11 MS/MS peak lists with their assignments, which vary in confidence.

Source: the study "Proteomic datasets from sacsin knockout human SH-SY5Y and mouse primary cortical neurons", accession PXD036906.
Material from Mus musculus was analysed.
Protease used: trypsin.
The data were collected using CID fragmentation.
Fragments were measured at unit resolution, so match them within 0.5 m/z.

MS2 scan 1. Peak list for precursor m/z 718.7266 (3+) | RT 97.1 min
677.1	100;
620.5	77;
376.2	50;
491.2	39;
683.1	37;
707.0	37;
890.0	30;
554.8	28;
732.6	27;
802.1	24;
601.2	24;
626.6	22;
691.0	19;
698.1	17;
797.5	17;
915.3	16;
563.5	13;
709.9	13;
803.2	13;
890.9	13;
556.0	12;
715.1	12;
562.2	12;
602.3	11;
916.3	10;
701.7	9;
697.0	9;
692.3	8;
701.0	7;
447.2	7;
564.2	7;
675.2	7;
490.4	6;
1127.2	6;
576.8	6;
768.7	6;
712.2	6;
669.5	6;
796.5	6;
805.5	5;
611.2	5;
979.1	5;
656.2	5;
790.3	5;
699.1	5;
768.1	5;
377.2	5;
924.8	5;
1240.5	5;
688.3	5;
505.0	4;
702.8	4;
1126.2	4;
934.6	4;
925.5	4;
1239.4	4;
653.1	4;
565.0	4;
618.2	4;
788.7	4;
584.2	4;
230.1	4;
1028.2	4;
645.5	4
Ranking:
1. (+229.16)-YSLIDGTFIISNPSELR | 0.80
Peak annotations:
677.1	100 "b10++";
620.5	77 "b9++";
376.2	50 "unknown";
491.2	39 "unknown";
683.1	37 "unknown";
707.0	37 "unknown";
890.0	30 "unknown";
554.8	28 "b8-H2O++";
732.6	27 "unknown";
802.1	24 "y7";
601.2	24 "y5";
626.6	22 "unknown";
691.0	19 "unknown";
698.1	17 "y6-NH3";
797.5	17 "unknown";
915.3	16 "y8";
563.5	13 "b8++";
709.9	13 "unknown";
803.2	13 "y7 isotope";
890.9	13 "unknown";
556.0	12 "unknown";
715.1	12 "y6";
562.2	12 "unknown";
602.3	11 "y5 isotope";
916.3	10 "y8 isotope";
701.7	9 "unknown";
697.0	9 "unknown";
692.3	8 "unknown";
701.0	7 "unknown";
447.2	7 "unknown";
564.2	7 "unknown";
675.2	7 "unknown";
490.4	6 "unknown";
1127.2	6 "unknown";
576.8	6 "unknown";
768.7	6 "unknown";
712.2	6 "unknown";
669.5	6 "unknown";
796.5	6 "unknown";
805.5	5 "unknown";
611.2	5 "b9-H2O++";
979.1	5 "unknown";
656.2	5 "unknown";
790.3	5 "unknown";
699.1	5 "y6-NH3 isotope";
768.1	5 "unknown";
377.2	5 "unknown";
924.8	5 "b15-H2O++";
1240.5	5 "unknown";
688.3	5 "b4-H2O";
505.0	4 "unknown";
702.8	4 "unknown";
1126.2	4 "b8";
934.6	4 "unknown";
925.5	4 "unknown";
1239.4	4 "b9";
653.1	4 "unknown";
565.0	4 "unknown";
618.2	4 "unknown";
788.7	4 "unknown";
584.2	4 "unknown";
230.1	4 "unknown";
1028.2	4 "y9";
645.5	4 "unknown"

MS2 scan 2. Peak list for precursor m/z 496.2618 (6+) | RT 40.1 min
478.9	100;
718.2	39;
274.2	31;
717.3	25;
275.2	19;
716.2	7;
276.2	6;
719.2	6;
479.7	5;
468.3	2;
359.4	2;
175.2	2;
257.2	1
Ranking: no reliable match

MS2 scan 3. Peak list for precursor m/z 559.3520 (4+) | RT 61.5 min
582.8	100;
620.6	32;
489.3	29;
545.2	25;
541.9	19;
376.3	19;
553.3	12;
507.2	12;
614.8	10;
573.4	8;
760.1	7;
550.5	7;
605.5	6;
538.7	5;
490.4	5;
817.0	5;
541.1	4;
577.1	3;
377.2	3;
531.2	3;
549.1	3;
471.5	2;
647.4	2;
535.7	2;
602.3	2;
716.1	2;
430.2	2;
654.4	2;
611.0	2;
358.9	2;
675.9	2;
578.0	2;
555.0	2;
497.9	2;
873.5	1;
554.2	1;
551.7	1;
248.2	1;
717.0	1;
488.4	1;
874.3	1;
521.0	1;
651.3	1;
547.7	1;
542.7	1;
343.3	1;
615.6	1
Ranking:
1. (+229.16)-LK(+229.16)HLVDEPQNLIK(+229.16) | 0.90
Peak annotations:
582.8	100 "b6++ or b11+++";
620.6	32 "b12+++";
489.3	29 "y2";
545.2	25 "b10+++";
541.9	19 "unknown";
376.3	19 "y1";
553.3	12 "unknown";
507.2	12 "b9+++";
614.8	10 "unknown";
573.4	8 "unknown";
760.1	7 "b9++";
550.5	7 "unknown";
605.5	6 "unknown";
538.7	5 "unknown";
490.4	5 "y2 isotope";
817.0	5 "b10++";
541.1	4 "unknown";
577.1	3 "unknown";
377.2	3 "y1 isotope";
531.2	3 "unknown";
549.1	3 "unknown";
471.5	2 "unknown";
647.4	2 "b7++";
535.7	2 "y7++";
602.3	2 "y3";
716.1	2 "unknown";
430.2	2 "unknown";
654.4	2 "unknown";
611.0	2 "unknown";
358.9	2 "unknown";
675.9	2 "unknown";
578.0	2 "unknown";
555.0	2 "unknown";
497.9	2 "unknown";
873.5	1 "unknown";
554.2	1 "unknown";
551.7	1 "unknown";
248.2	1 "unknown";
717.0	1 "unknown";
488.4	1 "unknown";
874.3	1 "unknown";
521.0	1 "unknown";
651.3	1 "unknown";
547.7	1 "unknown";
542.7	1 "unknown";
343.3	1 "unknown";
615.6	1 "unknown"

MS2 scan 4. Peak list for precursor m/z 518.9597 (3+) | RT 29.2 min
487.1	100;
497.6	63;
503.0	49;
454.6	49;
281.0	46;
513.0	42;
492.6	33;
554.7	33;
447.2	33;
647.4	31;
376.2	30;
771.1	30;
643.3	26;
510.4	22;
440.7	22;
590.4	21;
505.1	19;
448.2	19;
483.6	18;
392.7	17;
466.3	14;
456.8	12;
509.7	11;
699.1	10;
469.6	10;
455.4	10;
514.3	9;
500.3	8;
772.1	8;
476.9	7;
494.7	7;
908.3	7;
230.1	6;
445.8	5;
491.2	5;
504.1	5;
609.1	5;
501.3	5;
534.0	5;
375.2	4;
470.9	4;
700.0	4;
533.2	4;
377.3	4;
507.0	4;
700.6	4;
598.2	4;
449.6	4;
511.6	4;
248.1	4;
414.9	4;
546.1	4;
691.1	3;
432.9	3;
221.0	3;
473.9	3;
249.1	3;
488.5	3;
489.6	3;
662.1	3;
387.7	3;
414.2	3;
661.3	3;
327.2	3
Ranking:
1. (+229.16)-LNGEQHEAAK(+229.16) | 0.80
Peak annotations:
487.1	100 "unknown";
497.6	63 "unknown";
503.0	49 "unknown";
454.6	49 "b6++";
281.0	46 "unknown";
513.0	42 "precursor-H2O+++";
492.6	33 "unknown";
554.7	33 "b8++";
447.2	33 "y2";
647.4	31 "y4";
376.2	30 "y1";
771.1	30 "unknown";
643.3	26 "b4";
510.4	22 "b7-H2O++";
440.7	22 "unknown";
590.4	21 "b9++";
505.1	19 "unknown";
448.2	19 "unknown";
483.6	18 "unknown";
392.7	17 "y5++";
466.3	14 "unknown";
456.8	12 "y6++";
509.7	11 "unknown";
699.1	10 "unknown";
469.6	10 "unknown";
455.4	10 "unknown";
514.3	9 "b3";
500.3	8 "y3-H2O";
772.1	8 "unknown";
476.9	7 "unknown";
494.7	7 "unknown";
908.3	7 "unknown";
230.1	6 "unknown";
445.8	5 "unknown";
491.2	5 "unknown";
504.1	5 "unknown";
609.1	5 "unknown";
501.3	5 "unknown";
534.0	5 "unknown";
375.2	4 "unknown";
470.9	4 "unknown";
700.0	4 "unknown";
533.2	4 "unknown";
377.3	4 "unknown";
507.0	4 "unknown";
700.6	4 "unknown";
598.2	4 "unknown";
449.6	4 "unknown";
511.6	4 "unknown";
248.1	4 "unknown";
414.9	4 "unknown";
546.1	4 "unknown";
691.1	3 "unknown";
432.9	3 "unknown";
221.0	3 "unknown";
473.9	3 "unknown";
249.1	3 "unknown";
488.5	3 "unknown";
489.6	3 "unknown";
662.1	3 "unknown";
387.7	3 "unknown";
414.2	3 "unknown";
661.3	3 "unknown";
327.2	3 "unknown"

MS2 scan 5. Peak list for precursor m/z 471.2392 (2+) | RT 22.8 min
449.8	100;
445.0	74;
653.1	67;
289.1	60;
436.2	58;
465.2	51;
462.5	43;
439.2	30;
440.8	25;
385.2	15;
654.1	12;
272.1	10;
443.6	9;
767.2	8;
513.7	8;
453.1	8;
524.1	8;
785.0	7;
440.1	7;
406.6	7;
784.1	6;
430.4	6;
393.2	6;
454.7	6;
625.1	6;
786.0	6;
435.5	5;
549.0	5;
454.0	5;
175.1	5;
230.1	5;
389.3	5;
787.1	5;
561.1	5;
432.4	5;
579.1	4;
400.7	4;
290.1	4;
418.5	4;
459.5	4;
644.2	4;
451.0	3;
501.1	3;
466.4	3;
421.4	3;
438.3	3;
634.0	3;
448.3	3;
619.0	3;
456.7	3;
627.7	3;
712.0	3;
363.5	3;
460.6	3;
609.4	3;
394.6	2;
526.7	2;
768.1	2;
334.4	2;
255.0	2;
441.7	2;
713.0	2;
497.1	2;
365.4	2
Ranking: no confident match

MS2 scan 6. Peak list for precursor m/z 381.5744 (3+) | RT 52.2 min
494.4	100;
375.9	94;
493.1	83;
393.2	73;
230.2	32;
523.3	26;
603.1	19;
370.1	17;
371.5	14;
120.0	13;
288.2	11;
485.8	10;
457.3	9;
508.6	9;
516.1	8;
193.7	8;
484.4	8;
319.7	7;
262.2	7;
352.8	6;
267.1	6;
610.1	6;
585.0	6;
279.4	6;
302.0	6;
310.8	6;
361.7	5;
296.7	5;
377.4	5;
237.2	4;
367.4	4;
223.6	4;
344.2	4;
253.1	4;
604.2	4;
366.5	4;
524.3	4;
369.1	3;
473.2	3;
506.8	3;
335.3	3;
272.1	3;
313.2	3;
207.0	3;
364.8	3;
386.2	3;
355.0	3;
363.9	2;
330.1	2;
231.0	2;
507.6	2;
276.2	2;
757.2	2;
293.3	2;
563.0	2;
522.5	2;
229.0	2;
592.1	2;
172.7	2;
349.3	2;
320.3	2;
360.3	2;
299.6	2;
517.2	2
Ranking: no reliable match

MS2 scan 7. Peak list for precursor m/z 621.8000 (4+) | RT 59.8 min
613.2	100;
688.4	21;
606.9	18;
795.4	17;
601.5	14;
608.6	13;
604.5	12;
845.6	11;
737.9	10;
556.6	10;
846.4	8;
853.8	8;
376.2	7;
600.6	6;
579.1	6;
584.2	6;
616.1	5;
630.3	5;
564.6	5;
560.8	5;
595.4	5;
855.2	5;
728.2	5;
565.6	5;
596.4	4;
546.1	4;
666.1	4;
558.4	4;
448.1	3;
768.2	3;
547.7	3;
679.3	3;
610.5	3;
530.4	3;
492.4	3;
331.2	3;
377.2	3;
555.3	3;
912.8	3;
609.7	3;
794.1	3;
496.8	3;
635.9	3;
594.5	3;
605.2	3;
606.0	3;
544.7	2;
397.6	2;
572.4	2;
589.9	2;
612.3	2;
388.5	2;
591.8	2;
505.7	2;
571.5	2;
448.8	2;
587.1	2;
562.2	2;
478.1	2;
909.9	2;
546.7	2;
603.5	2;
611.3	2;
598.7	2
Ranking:
1. (+229.16)-FTTSQTDVYADHLDWHYR | 0.95
Peak annotations:
613.2	100 "unknown";
688.4	21 "y10++";
606.9	18 "y9++";
795.4	17 "y12++";
601.5	14 "unknown";
608.6	13 "unknown";
604.5	12 "unknown";
845.6	11 "y13++ or b13-H2O++";
737.9	10 "y11++";
556.6	10 "unknown";
846.4	8 "unknown";
853.8	8 "unknown";
376.2	7 "unknown";
600.6	6 "unknown";
579.1	6 "unknown";
584.2	6 "unknown";
616.1	5 "unknown";
630.3	5 "unknown";
564.6	5 "unknown";
560.8	5 "unknown";
595.4	5 "unknown";
855.2	5 "unknown";
728.2	5 "unknown";
565.6	5 "unknown";
596.4	4 "unknown";
546.1	4 "unknown";
666.1	4 "unknown";
558.4	4 "unknown";
448.1	3 "unknown";
768.2	3 "unknown";
547.7	3 "unknown";
679.3	3 "unknown";
610.5	3 "unknown";
530.4	3 "unknown";
492.4	3 "unknown";
331.2	3 "unknown";
377.2	3 "unknown";
555.3	3 "unknown";
912.8	3 "unknown";
609.7	3 "unknown";
794.1	3 "unknown";
496.8	3 "unknown";
635.9	3 "unknown";
594.5	3 "unknown";
605.2	3 "unknown";
606.0	3 "unknown";
544.7	2 "unknown";
397.6	2 "unknown";
572.4	2 "unknown";
589.9	2 "unknown";
612.3	2 "unknown";
388.5	2 "unknown";
591.8	2 "unknown";
505.7	2 "unknown";
571.5	2 "unknown";
448.8	2 "unknown";
587.1	2 "unknown";
562.2	2 "unknown";
478.1	2 "unknown";
909.9	2 "unknown";
546.7	2 "unknown";
603.5	2 "unknown";
611.3	2 "unknown";
598.7	2 "unknown"

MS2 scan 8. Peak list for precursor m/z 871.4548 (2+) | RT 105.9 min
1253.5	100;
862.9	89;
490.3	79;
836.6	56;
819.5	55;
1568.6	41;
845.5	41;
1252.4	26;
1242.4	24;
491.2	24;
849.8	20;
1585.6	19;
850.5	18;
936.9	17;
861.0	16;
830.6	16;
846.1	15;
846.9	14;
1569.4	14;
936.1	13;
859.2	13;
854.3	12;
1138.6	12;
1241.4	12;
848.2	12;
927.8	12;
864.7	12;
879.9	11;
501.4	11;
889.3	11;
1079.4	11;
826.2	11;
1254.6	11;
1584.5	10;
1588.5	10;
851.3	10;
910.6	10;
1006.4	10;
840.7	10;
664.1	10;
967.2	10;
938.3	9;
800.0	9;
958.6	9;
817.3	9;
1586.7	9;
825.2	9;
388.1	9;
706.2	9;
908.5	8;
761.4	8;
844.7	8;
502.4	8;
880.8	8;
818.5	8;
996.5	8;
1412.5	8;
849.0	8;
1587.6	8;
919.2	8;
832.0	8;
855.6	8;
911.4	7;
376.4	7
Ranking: no reliable match

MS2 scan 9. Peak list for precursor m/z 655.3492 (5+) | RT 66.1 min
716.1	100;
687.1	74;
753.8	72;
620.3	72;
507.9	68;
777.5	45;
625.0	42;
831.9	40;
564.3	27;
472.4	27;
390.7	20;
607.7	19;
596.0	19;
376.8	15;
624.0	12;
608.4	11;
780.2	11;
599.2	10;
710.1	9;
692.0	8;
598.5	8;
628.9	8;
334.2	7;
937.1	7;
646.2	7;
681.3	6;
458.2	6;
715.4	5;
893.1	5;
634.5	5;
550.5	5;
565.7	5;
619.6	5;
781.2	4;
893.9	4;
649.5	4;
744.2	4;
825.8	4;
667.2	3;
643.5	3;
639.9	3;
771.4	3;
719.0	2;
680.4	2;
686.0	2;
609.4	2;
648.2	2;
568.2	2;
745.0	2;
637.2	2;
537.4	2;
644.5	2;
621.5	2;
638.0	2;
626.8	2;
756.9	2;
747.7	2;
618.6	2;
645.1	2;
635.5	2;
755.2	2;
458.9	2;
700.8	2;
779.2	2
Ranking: unknown

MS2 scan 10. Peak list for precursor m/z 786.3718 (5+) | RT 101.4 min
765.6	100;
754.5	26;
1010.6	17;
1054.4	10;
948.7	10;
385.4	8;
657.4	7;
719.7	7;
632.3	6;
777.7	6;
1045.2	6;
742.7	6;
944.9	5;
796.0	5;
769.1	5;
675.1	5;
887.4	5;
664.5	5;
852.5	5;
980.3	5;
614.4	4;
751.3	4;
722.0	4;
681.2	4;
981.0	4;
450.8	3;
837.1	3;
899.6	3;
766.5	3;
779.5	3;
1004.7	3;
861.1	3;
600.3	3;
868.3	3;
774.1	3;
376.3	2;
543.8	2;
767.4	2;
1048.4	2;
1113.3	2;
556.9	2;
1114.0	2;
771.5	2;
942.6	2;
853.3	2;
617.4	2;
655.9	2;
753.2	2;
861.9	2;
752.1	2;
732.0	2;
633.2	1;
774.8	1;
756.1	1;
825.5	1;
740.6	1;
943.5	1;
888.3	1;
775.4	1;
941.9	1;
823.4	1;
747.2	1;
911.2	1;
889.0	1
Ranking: no reliable match

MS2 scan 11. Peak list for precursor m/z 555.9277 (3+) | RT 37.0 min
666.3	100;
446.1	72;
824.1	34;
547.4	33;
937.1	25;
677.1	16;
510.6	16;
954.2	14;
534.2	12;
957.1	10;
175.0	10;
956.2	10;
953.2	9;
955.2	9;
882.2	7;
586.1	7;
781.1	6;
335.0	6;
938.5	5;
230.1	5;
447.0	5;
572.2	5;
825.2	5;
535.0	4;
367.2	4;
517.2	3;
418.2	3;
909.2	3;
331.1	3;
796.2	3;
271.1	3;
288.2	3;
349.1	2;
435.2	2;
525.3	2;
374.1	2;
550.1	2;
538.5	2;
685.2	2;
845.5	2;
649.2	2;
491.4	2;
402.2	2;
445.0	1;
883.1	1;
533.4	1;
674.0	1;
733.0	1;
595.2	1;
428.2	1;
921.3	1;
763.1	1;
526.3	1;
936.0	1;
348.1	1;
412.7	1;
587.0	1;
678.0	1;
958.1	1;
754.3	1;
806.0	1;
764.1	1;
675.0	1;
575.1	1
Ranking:
1. (+229.16)-VQDIC(+57.02)FSHDC(+57.02)R | 0.40
Peak annotations:
666.3	100 "b9++";
446.1	72 "unknown";
824.1	34 "unknown";
547.4	33 "y8++";
937.1	25 "unknown";
677.1	16 "unknown";
510.6	16 "unknown";
954.2	14 "unknown";
534.2	12 "unknown";
957.1	10 "unknown";
175.0	10 "y1";
956.2	10 "unknown";
953.2	9 "unknown";
955.2	9 "unknown";
882.2	7 "unknown";
586.1	7 "unknown";
781.1	6 "unknown";
335.0	6 "y2";
938.5	5 "unknown";
230.1	5 "unknown";
447.0	5 "unknown";
572.2	5 "b3";
825.2	5 "unknown";
535.0	4 "unknown";
367.2	4 "unknown";
517.2	3 "unknown";
418.2	3 "unknown";
909.2	3 "unknown";
331.1	3 "unknown";
796.2	3 "unknown";
271.1	3 "unknown";
288.2	3 "unknown";
349.1	2 "unknown";
435.2	2 "unknown";
525.3	2 "unknown";
374.1	2 "unknown";
550.1	2 "unknown";
538.5	2 "unknown";
685.2	2 "unknown";
845.5	2 "unknown";
649.2	2 "unknown";
491.4	2 "unknown";
402.2	2 "unknown";
445.0	1 "unknown";
883.1	1 "unknown";
533.4	1 "unknown";
674.0	1 "unknown";
733.0	1 "unknown";
595.2	1 "unknown";
428.2	1 "unknown";
921.3	1 "unknown";
763.1	1 "unknown";
526.3	1 "unknown";
936.0	1 "unknown";
348.1	1 "unknown";
412.7	1 "unknown";
587.0	1 "unknown";
678.0	1 "unknown";
958.1	1 "unknown";
754.3	1 "unknown";
806.0	1 "unknown";
764.1	1 "unknown";
675.0	1 "unknown";
575.1	1 "unknown"